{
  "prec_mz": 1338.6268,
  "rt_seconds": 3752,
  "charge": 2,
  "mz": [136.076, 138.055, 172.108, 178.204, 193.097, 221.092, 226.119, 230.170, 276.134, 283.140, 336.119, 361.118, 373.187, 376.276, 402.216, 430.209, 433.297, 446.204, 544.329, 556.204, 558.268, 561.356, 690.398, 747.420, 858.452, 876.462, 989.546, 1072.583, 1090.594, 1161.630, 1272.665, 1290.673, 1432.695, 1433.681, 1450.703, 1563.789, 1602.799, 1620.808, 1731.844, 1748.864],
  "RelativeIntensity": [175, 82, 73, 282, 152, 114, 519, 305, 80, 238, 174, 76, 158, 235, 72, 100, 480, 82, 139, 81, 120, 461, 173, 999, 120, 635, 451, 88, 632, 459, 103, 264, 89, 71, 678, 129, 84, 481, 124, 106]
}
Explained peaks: imm Y at 136.08, a2 at 193.10, b2 at 221.09, internal PQ at 226.12, whole tag at 230.17, internal QF at 276.13, internal GPQ at 283.14, b3 at 336.12, internal C[Carbamidomethyl]EA at 361.12, internal PQF at 373.19, y1 at 376.28, internal GPQF at 430.21, y2 at 433.30, internal YGPQ at 446.20, y3-NH3 at 544.33, b5 at 556.20, internal PQFQG at 558.27, y3 at 561.36, y4 at 690.40, y5 at 747.42, y6-H2O at 858.45, y6 at 876.46, y7 at 989.55, y8-H2O at 1072.58, y8 at 1090.59, y9 at 1161.63, y10-H2O at 1272.67, y10 at 1290.67, y11-H2O at 1432.70, y11-NH3 at 1433.68, y11 at 1450.70, y12 at 1563.79, y13-H2O at 1602.80, y13 at 1620.81, y14-NH3 at 1731.84, y14 at 1748.86
Sequence: GYDYGPQFQGIC[Carbamidomethyl]EATLEGEQGK[TMT6plex]
Estimated confidence: 99%
Not ruled out: nothing close
Mods: carbamidomethylation on C12 and a TMT 6/10/11-plex tag on K22
Elemental formula: C114[13C]4H175N28[15N]O40S
Intensity explained: 95%
Protein: Fatty acid synthase (Fasn, P19096)
Position in protein: 999-1020
Neutral mass: 2675.239 Da
Stretches of unproven order: G1-Y2, Y4-G5, P6-F8

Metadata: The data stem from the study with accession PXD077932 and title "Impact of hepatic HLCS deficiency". The sample under study is from Mus musculus. Recorded for this sample: run type: fraction series; material: liver; genotype: Hlcs floxed; time: 24 h fasted; tmt mix: eGFP-injected control and iCre-injected Hlcs liver knockout; fraction: 23. Digestion of the proteins employed trypsin. Peptides were fragmented with HCD and the spectra were recorded on Orbitrap Fusion Lumos.